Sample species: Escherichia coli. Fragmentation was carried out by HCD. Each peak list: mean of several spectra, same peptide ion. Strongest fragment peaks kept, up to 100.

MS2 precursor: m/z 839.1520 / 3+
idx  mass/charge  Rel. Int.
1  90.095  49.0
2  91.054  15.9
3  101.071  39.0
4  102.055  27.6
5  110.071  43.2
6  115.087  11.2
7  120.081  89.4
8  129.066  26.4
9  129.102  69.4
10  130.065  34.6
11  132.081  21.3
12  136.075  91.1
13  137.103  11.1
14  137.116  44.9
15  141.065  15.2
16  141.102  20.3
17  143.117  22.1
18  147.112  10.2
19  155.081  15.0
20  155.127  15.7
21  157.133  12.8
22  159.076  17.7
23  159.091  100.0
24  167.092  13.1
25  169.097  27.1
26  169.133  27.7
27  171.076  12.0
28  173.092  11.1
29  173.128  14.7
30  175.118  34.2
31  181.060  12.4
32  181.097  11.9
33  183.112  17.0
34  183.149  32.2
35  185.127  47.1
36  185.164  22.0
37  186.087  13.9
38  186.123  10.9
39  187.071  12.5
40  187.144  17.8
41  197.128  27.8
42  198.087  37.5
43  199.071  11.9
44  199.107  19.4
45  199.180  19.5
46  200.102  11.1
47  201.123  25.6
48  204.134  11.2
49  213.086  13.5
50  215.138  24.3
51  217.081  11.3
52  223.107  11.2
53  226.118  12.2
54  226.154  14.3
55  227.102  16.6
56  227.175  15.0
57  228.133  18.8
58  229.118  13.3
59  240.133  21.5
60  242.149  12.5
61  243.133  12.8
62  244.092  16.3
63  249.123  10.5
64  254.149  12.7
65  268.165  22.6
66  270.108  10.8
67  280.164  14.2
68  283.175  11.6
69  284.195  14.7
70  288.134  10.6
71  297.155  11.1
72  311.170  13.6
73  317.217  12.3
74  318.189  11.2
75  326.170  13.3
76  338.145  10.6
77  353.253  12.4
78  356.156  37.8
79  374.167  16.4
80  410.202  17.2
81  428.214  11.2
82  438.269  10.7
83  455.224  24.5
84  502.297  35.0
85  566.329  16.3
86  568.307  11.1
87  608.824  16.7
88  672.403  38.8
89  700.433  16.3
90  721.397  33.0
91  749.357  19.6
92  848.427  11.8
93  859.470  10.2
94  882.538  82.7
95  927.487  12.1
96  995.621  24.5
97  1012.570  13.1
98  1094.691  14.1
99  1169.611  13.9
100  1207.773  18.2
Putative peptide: LYYYPK[+8.0142]GTNTVIVLPIGIGQLGK
Confidence: 90%
Mods: a heavy SILAC label on K6
Formula: C114[13C]6H191N25[15N]2O31
Theoretical neutral mass: 2514.4341 Da
Matched intensity: 21%
Labelled peaks:
101.071,imm. Q
129.102,y1-H2O
136.075,imm. Y
147.112,y1
186.123,y2-H2O
204.134,y2
317.217,y3
502.297,y5
672.403,y7
882.538,y9
995.621,y10
1094.691,y11
1207.773,y12